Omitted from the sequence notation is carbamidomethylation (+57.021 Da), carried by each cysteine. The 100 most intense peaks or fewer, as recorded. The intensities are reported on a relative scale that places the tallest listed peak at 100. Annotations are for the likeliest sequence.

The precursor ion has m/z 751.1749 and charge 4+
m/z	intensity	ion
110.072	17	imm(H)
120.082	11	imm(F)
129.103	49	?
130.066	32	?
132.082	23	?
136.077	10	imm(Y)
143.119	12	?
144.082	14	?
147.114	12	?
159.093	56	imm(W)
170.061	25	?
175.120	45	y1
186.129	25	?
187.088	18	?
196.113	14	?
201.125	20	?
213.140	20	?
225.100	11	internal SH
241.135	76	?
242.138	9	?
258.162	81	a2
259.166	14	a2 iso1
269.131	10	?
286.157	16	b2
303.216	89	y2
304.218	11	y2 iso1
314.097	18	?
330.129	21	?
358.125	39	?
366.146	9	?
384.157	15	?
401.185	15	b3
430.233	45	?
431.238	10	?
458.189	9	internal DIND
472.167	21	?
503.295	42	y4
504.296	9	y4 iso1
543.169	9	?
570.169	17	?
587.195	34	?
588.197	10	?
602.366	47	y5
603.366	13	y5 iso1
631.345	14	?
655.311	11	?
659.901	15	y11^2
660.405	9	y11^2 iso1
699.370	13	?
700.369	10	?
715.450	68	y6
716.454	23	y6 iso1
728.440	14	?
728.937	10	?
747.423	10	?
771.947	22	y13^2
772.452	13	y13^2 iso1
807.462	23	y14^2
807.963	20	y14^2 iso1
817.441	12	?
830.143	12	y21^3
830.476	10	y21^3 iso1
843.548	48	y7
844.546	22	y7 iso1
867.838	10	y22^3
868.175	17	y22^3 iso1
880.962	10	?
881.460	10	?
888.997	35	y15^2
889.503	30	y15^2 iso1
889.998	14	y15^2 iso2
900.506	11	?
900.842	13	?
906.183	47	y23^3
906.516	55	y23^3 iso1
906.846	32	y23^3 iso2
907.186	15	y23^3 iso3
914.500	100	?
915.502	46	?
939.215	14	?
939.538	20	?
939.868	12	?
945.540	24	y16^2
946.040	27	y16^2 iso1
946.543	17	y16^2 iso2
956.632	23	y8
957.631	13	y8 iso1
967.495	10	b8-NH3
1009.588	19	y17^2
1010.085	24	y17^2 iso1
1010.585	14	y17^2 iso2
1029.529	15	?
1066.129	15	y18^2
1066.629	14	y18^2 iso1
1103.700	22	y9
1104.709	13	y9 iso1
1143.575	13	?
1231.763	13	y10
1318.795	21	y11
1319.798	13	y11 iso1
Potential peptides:
#1 WVDINDKLKLYASHSQFIKLVAEKR: high, 99%
Modified residues: none
Chemical formula: C139H221N37O37
Calculated monoisotopic mass: 3000.6549 Da
Explained intensity: 58%
Bonds covered: 19 of 24
Protein: ADP-ribose pyrophosphatase, mitochondrial (NUDT9, Q9BW91)
Protein positions: 311-335
Precursor neutral mass: 3000.670 Da

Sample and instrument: The biological source of the sample is Homo sapiens. For digestion, trypsin was used. Precursors were fragmented using HCD.